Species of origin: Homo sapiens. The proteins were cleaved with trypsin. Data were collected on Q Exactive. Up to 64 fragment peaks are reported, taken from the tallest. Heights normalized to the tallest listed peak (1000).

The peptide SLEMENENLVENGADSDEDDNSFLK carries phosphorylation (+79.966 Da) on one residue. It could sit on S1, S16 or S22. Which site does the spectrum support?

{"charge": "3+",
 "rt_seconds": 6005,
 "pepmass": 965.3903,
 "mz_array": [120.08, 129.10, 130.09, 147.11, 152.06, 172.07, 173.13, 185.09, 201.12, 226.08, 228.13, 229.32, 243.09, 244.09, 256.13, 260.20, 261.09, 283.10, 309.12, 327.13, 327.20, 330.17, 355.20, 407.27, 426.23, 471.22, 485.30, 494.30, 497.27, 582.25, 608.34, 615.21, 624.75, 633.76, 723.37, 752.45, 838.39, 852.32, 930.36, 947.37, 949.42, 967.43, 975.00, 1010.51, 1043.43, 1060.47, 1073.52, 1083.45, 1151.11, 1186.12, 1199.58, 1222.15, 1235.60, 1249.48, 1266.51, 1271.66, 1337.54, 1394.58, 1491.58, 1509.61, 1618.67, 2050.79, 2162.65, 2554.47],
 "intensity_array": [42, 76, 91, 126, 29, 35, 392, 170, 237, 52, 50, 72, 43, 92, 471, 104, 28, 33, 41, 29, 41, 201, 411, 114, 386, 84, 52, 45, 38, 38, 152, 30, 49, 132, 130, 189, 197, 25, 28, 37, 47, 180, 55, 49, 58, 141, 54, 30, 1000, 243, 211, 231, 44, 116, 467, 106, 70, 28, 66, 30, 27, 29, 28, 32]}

Result: site S16, SLEMENENLVENGADS(ph)DEDDNSFLK. Ion(s) y5 at 608.34, y7 at 838.39 and y8 at 967.43: match for S16, no match for S22. When tested against b2 at 201.12, b3 at 330.17 and b9 at 1060.47, the placement at S16 holds and the placement at S1 does not.

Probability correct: 0.99
Explained peaks:
120.08  imm F
129.10  y1-18
130.09  y1-17
147.11  y1
173.13  a2
201.12  b2
244.09  int. GAD
260.20  y2
327.20  int. NLV
330.17  b3
407.27  y3
471.22  int. NENL
494.30  y4
608.34  y5
633.76  y11-98^2
723.37  y6
838.39  y7
930.36  b8-17
947.37  b8
949.42  y8-18
967.43  y8
1043.43  b9-17
1060.47  b9
1266.51  y11-98
1337.54  y12-98
1394.58  y13-98